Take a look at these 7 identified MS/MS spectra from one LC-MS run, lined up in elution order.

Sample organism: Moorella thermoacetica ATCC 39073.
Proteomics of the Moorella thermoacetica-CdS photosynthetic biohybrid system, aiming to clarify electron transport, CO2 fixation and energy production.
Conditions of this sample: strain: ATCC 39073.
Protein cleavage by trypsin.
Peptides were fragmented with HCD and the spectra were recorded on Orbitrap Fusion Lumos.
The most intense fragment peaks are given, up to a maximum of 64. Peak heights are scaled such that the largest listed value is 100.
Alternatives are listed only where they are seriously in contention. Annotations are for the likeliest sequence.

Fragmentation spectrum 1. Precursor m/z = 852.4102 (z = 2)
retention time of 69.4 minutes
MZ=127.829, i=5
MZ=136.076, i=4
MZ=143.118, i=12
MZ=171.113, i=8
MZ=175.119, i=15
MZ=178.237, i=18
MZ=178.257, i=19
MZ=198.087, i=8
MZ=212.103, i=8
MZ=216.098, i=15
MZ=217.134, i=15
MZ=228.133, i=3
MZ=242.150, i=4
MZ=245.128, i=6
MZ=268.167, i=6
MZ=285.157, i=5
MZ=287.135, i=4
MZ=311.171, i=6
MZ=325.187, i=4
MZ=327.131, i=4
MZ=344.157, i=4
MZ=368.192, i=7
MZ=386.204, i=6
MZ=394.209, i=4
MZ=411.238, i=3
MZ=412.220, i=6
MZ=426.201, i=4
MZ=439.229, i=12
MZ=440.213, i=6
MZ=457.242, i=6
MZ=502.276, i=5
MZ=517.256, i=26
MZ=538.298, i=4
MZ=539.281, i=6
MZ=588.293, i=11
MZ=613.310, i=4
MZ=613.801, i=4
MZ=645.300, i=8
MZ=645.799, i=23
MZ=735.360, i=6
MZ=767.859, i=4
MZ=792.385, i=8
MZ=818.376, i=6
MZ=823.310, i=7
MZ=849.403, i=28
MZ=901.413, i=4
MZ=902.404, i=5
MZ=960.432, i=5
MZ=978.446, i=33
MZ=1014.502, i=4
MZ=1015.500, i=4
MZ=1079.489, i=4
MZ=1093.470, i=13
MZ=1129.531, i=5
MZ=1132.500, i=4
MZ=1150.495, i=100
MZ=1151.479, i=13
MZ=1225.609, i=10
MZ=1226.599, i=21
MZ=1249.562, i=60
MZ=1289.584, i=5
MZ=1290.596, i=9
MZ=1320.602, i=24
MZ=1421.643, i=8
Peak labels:
mz,ion
175.119,y1
143.118,a2
171.113,b2
645.300,y11²⁺
818.376,y7
268.167,b3
1289.584,y11
502.276,y4
1015.500,y9-CH4SO iso1
901.413,y8-CH4SO
1014.502,y9-CH4SO
Candidate sequences:
#1 GLPFPNLM(+15.99)NSDQQAR, probability 90%
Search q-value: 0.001

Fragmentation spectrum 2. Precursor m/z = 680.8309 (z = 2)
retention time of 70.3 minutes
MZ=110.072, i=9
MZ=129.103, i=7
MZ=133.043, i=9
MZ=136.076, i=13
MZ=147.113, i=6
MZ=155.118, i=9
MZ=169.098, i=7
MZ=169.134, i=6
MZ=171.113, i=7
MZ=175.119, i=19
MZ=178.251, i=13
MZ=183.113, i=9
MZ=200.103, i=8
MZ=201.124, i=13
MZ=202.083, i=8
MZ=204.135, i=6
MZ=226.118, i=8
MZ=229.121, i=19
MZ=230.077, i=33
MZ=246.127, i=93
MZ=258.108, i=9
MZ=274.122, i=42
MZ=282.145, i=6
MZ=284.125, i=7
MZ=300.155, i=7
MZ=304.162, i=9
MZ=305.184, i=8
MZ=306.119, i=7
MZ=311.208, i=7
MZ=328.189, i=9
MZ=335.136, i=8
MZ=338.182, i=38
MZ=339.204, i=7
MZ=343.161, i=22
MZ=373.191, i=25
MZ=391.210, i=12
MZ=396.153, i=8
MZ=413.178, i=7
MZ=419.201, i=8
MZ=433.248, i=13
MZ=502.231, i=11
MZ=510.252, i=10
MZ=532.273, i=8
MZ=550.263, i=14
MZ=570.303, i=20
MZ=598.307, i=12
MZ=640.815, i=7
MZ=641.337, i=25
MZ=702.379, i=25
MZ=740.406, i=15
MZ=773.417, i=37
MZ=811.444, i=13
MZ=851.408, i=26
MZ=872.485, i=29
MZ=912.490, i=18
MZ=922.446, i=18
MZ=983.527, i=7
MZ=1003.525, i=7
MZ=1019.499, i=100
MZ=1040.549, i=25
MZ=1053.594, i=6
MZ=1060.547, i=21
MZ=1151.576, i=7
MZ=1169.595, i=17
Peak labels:
mz,ion
773.417,y7
872.485,y8
702.379,y6
1060.547,y10
175.119,y1
304.162,y2
532.273,y4
1003.525,y9
Candidate sequences:
#1 DGQGMVAGIVEER, probability 90%
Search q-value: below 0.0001
Looks chimeric with: C(+57.02)LVEVAAQEGATAVAHGATGK [z=3] - y1 147.113, y2 204.135, b2 274.122, y3 305.184, b3 373.191, b4 502.231, y6 570.303, y7 641.337, y8 740.406, y9 811.444, y10 912.490, y11 983.527, y12 1040.549, y13 1169.595

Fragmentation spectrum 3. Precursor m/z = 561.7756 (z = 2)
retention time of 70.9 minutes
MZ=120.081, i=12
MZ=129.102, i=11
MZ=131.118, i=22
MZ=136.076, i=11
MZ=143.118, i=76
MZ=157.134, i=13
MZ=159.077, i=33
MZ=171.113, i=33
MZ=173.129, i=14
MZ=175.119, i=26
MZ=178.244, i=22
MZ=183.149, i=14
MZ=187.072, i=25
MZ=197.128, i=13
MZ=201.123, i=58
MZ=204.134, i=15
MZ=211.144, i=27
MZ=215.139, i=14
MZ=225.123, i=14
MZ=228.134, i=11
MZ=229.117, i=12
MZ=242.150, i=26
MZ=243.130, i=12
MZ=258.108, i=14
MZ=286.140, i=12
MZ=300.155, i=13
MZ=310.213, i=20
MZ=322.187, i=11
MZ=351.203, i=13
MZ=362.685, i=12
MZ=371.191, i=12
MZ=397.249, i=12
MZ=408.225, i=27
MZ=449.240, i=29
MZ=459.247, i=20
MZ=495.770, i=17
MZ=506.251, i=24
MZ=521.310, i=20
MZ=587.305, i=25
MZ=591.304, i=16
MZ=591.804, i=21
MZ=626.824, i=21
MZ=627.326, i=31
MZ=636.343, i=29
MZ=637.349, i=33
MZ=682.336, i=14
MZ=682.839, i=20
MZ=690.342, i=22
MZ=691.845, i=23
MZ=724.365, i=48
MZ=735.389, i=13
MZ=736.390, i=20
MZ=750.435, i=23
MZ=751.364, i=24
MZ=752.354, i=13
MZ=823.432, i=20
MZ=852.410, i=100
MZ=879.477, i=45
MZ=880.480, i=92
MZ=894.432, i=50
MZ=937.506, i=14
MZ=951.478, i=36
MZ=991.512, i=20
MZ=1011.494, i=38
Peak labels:
mz,ion
201.123,a2
894.432,y8
175.119,y1
690.342,y6
229.117,b2
286.140,b3
120.081,F immonium
Candidate sequences:
#1 DLGFDEIASR, probability 90%
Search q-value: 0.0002
Looks chimeric with: DAIEAGIGMVHQHFR [z=3] - b2 187.072, b3 300.155, y2 322.187, y3 459.247, y4 587.305, y5 724.365, y6 823.432, y8 1011.494

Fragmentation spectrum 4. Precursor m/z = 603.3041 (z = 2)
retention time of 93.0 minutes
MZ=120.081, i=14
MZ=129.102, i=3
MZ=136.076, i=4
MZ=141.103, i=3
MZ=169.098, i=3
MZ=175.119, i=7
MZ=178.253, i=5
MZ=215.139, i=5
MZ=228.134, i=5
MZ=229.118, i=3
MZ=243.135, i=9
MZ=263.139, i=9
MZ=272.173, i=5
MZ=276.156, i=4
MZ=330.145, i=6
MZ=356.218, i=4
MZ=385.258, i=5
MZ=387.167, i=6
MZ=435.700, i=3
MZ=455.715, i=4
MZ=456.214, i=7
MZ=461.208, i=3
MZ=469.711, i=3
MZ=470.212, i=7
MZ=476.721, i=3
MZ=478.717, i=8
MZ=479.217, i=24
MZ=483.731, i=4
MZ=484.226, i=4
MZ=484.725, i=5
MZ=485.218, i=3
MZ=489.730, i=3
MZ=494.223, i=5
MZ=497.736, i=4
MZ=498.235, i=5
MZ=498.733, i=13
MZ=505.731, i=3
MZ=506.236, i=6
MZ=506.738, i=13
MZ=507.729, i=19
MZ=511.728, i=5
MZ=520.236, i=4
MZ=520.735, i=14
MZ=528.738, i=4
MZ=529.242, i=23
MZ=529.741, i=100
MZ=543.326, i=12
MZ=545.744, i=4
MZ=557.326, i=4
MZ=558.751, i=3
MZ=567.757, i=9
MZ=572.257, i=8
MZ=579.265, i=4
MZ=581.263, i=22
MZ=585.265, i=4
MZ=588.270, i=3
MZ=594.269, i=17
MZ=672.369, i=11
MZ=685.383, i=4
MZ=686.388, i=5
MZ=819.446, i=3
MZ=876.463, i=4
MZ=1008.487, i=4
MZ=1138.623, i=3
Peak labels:
mz,ion
120.081,F immonium
543.326,y5
672.369,y6
175.119,y1
387.167,b4
330.145,b3
385.258,y3
876.463,y8
Candidate sequences:
#1 (-17.03)-QAFGFEGTPIR, probability 90%
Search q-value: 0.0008

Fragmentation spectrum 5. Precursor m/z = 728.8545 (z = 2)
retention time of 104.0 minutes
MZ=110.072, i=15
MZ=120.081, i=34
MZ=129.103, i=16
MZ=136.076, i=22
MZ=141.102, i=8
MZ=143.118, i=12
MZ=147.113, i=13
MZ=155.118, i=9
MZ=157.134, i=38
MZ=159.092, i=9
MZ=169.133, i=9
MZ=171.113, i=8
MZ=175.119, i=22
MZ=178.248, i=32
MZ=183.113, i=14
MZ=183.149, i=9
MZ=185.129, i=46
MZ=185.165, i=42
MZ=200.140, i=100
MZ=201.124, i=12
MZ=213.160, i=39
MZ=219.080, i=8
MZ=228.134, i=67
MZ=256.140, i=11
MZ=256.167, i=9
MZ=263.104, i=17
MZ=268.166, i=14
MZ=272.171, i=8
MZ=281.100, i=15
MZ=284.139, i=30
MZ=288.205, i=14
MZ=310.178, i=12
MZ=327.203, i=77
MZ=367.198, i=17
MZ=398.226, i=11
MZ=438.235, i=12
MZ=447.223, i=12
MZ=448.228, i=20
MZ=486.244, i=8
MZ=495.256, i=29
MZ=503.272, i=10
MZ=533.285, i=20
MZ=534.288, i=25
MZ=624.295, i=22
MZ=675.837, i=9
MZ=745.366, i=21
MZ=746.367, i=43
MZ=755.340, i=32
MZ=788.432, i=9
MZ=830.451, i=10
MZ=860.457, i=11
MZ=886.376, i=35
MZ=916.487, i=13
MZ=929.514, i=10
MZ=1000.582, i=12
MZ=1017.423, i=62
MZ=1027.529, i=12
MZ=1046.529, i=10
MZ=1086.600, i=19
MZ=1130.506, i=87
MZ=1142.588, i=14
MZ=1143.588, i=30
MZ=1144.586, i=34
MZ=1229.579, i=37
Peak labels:
mz,ion
200.140,a2
1130.506,y10
327.203,b3
228.134,b2
1017.423,y9
185.165,internal LV-CO
213.160,internal LV
1229.579,y11
886.376,y8
755.340,y7
495.256,y5
136.076,Y immonium
624.295,y6
367.198,y3
129.103,y1-H2O
147.113,y1
310.178,y2
438.235,y4
Candidate sequences:
#1 NLVIMMMEGAGYK, probability 99%
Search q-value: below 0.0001

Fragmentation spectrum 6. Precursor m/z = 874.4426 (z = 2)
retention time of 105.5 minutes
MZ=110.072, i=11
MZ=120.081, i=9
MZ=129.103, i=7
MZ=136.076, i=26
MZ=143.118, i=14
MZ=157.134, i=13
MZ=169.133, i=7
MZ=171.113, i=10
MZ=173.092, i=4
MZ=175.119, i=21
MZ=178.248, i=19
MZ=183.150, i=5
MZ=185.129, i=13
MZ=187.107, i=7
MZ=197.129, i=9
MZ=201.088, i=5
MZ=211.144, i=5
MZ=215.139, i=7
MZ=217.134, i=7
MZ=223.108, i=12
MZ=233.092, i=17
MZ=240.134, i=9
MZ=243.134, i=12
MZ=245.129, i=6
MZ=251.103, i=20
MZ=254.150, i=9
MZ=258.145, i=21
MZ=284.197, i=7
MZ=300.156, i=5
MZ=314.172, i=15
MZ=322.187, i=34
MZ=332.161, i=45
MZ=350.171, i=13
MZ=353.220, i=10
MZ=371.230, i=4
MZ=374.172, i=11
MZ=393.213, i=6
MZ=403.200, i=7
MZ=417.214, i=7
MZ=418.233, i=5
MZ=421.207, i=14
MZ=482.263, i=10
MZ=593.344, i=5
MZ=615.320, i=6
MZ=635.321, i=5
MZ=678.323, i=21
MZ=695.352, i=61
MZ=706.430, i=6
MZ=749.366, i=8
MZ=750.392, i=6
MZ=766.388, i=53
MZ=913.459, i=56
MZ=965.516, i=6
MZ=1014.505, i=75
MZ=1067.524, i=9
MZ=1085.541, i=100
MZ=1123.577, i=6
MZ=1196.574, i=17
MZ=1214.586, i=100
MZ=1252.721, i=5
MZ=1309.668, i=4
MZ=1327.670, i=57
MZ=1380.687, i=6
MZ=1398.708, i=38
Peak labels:
mz,ion
1085.541,y9
1214.586,y10
1014.505,y8
695.352,y5
1327.670,y11
913.459,y7
766.388,y6
332.161,b3-H2O
1398.708,y12
322.187,y2
136.076,Y immonium
258.145,internal SVA
175.119,y1
678.323,y5-NH3
251.103,b2
233.092,b2-H2O
1196.574,y10-H2O
314.172,internal ALE
421.207,b4
143.118,internal VA-CO
185.129,internal AL
157.134,internal AL-CO
350.171,b3
223.108,a2
243.134,internal LE
374.172,internal PFE
171.113,internal VA
240.134,internal SVA-H2O
120.081,F immonium
1067.524,y9-H2O
749.366,y6-NH3
284.197,internal VAL
187.107,internal SV
417.214,internal TFAP
403.200,b4-H2O
217.134,internal PF-CO
215.139,internal LE-CO
245.129,internal PF
1380.687,y12-H2O
393.213,a4
201.088,internal EA
1309.668,y11-H2O
173.092,internal AT
371.230,internal SVAL
Candidate sequences:
#1 YSVALEATFAPFEFR, probability 99%
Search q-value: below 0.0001

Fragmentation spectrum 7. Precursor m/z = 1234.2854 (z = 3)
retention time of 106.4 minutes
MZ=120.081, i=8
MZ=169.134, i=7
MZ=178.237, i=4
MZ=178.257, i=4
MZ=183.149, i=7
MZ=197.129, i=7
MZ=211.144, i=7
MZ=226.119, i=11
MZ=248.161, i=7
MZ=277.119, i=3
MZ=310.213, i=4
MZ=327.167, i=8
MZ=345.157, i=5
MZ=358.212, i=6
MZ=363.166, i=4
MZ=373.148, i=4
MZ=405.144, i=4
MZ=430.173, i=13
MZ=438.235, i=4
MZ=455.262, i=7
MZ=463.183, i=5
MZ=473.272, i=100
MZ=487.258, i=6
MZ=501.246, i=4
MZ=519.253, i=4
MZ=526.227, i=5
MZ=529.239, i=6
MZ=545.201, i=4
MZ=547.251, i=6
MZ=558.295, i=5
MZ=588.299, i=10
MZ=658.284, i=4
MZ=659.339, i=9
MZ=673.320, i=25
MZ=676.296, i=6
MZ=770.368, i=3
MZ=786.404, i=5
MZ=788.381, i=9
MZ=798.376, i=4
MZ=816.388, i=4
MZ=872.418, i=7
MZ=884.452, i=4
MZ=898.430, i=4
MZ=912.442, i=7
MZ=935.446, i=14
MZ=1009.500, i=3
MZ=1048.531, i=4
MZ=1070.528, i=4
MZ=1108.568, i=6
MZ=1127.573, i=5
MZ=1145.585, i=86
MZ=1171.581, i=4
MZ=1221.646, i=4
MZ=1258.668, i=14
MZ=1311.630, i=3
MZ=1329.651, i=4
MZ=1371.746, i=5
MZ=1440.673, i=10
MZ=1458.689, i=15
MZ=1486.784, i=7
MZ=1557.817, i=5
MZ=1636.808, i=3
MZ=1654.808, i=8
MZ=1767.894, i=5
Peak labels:
mz,ion
473.272,y4
1145.585,y10
673.320,internal PLFEAD
1458.689,b15
1258.668,y11
935.446,y8
430.173,b5-H2O
226.119,internal PQ
588.299,y5
1440.673,b15-H2O
659.339,y6
788.381,y7
1654.808,b17
327.167,internal PQT
120.081,F immonium
248.161,y2
183.149,internal LP-CO
211.144,internal LP
1486.784,y13
169.134,internal PV-CO
197.129,internal PV
455.262,y4-H2O
529.239,b6-H2O
358.212,y3-H2O
487.258,internal PLFE
547.251,b6
1557.817,y14
1127.573,y10-H2O
463.183,internal FEAD
1767.894,b18
558.295,internal PLFEA
1371.746,y12
1070.528,b11
1171.581,b12
1329.651,b14
519.253,a6
884.452,b18²⁺
1048.531,y9
310.213,internal PVL
816.388,b9-H2O
405.144,internal SMAD
373.148,b4-H2O
1311.630,b14-H2O
1636.808,b17-H2O
277.119,internal FE
770.368,y7-H2O
Candidate sequences:
#1 EGGFGVSTVVHTGTEPVLGTSMADLLPLFEADPQTK, probability 99%
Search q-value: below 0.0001